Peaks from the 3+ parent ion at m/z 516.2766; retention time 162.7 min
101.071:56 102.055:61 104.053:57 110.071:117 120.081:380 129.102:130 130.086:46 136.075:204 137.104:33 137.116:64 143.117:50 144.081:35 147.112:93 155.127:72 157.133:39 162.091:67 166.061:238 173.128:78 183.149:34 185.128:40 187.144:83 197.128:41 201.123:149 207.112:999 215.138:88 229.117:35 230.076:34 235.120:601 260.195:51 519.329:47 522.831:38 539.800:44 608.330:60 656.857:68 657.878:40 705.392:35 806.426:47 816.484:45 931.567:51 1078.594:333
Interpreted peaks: a2+ = 207.112, int(PH) = 235.120, immonium F = 120.081, y9+ = 1078.594, immonium Y = 136.075, int(SL) = 201.123, y1-H2O+ = 129.102, immonium H = 110.071, y1+ = 147.112, y3++ = 187.144, int(SL-CO) = 173.128, y11++ = 656.857, y10++ = 608.330, immonium M = 104.053, y2+ = 260.195, y1-NH3+ = 130.086, y9++ = 539.800, y6+ = 705.392
Best match: SFPHPLYNMSLLK
Assignment confidence: 99%
Molecular formula: C73H111N17O18S
Precursor mass error: +4.3 ppm
Intensity explained: 74%
Backbone bonds with an ion: 7 of 12
Protein match: Kallikrein-2 (KLK2, P20151)
Organism: Homo sapiens
Order taken from the database: S1-F2, P5-Y7, N8-S10

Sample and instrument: Species: Homo sapiens. Fragmentation technique: HCD.